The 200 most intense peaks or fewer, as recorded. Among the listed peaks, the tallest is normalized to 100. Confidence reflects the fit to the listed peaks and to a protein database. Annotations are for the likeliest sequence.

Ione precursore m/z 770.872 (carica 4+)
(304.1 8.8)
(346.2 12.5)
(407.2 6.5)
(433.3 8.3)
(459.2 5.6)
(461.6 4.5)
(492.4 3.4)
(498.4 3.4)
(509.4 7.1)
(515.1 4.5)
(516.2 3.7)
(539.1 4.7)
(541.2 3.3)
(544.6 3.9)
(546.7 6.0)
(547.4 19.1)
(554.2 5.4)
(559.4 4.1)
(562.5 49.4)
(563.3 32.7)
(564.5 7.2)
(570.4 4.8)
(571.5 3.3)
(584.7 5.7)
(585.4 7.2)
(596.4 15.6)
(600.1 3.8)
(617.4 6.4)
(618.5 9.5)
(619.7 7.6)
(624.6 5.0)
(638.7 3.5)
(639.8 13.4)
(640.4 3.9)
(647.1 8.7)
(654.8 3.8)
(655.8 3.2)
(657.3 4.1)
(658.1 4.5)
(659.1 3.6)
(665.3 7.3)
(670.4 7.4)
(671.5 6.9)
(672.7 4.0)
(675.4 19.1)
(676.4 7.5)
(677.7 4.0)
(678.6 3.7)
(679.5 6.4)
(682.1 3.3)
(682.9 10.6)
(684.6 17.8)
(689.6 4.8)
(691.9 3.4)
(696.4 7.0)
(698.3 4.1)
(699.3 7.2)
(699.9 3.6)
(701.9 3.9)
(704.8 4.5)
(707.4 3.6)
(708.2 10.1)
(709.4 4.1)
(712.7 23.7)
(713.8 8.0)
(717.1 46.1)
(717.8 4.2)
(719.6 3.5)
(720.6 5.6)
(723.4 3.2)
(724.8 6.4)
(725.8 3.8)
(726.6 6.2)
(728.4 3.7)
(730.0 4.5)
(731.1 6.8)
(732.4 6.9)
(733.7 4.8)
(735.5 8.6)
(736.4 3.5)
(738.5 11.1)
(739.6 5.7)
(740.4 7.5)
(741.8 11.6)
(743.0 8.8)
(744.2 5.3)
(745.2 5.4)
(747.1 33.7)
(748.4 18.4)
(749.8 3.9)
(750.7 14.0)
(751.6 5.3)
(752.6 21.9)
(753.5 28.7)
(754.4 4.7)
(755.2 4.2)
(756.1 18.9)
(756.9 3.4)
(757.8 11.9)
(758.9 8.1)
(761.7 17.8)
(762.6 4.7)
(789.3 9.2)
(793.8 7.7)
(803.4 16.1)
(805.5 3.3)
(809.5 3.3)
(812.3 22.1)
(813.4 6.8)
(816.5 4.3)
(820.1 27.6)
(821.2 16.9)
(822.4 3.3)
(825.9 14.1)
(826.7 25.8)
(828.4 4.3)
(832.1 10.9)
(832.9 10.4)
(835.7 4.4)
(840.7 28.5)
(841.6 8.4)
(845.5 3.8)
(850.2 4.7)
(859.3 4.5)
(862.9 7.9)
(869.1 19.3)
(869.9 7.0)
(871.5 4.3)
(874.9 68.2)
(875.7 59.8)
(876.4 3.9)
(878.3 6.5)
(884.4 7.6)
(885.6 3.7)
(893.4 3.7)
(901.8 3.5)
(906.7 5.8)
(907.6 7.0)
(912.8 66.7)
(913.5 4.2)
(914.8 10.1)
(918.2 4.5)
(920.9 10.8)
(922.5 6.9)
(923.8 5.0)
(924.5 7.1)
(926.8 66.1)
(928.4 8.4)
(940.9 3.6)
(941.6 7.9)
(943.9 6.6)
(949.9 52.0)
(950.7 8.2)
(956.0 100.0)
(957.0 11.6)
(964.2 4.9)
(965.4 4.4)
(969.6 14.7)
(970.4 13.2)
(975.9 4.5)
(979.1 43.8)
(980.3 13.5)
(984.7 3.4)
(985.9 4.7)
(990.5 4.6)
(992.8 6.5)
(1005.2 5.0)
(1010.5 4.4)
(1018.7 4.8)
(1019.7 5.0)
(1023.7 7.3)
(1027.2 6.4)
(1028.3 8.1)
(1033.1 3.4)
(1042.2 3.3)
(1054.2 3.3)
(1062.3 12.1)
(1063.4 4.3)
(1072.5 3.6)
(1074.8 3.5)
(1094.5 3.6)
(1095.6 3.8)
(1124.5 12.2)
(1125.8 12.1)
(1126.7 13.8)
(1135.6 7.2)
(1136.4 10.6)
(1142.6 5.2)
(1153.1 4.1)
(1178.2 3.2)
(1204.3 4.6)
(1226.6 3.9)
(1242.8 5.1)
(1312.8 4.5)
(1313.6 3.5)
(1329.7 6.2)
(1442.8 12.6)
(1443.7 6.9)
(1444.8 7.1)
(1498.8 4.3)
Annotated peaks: [(304.1, "y2"), (433.3, "y3"), (562.5, "y4"), (675.4, "y5"), (1124.5, "y9"), (756.1, "y12++"), (820.1, "y13++"), (789.3, "y19+++"), (832.1, "y20+++"), (874.9, "y21+++"), (912.8, "y22+++"), (346.2, "b3"), (459.2, "b4"), (1072.5, "b9"), (1329.7, "b11"), (1442.8, "b12"), (914.8, "b15++"), (979.1, "b16++"), (926.8, "b23+++"), (747.1, "y12-H2O++"), (812.3, "y6 or b7-H2O"), (676.4, "y5 isotope"), (1443.7, "b12 isotope")]
Peptide candidates:
  SEEIEQNELKEIKQEEPSQHIEEER (99%)
Elemental formula: C128H206N36O52 | Share of listed intensity explained: 26% | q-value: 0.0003 | Stretches of unproven order: S1-E3, N7-L9, K10-E11, Q14-E15, P17-H20, E24-R25

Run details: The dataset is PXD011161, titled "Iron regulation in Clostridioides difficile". Sample from Clostridioides difficile 050-P50-2011. Sample conditions: material: cells (cytoplasmic proteome); genotype: wild type; treatment: low iron; dose: 0.2 µM iron; time: exponential growth phase; medium: Clostridium difficile minimal medium (CDMM). The digesting enzyme was trypsin. MS instrument: LTQ Orbitrap Elite | fragmentation: CID. Fragment m/z values are accurate only to about 0.5.